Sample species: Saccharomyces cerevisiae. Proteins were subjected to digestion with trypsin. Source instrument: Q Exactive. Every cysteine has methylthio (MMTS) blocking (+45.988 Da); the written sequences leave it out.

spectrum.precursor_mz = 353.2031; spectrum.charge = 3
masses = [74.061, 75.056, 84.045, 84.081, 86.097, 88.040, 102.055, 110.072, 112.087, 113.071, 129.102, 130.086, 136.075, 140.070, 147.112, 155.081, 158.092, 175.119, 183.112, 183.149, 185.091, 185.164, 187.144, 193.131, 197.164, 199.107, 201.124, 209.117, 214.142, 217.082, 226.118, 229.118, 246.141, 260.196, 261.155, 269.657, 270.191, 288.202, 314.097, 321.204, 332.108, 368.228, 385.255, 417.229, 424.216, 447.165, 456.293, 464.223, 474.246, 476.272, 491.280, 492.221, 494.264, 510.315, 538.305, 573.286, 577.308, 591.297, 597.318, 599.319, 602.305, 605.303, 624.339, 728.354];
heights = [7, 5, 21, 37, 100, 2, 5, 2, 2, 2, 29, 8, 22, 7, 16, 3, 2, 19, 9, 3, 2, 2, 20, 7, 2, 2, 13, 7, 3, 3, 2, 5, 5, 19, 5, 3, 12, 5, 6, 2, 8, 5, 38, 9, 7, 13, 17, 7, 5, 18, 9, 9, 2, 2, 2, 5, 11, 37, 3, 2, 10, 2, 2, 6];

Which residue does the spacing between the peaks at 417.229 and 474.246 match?
Gap 57.017: glycine (G), residue mass 57.021.

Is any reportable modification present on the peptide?
Yes. Present: oxidation on M3.

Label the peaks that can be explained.
y1 +R (175.119); y2 +I (288.202); y3 +P (385.255); y3++ (193.131); y4 +A (456.293); b2 +RI (270.191); b3 +M[Oxidation] (417.229); b3++ (209.117); b4 +G (474.246); b5 +Q (602.305); y1-NH3 (158.092); y3-NH3 (368.228); y6-NH3 (624.339); b4-NH3++ (229.118); b5-CH4SO (538.305); Imm-Q-NH3 (84.045); Imm-L/I (86.097); Imm-R-NH3 (112.087)

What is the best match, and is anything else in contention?
1. RIM[Oxidation]GQAPIR | 99%

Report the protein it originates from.
Protein RCR2 (RCR2, Q03446), residues 66 to 74.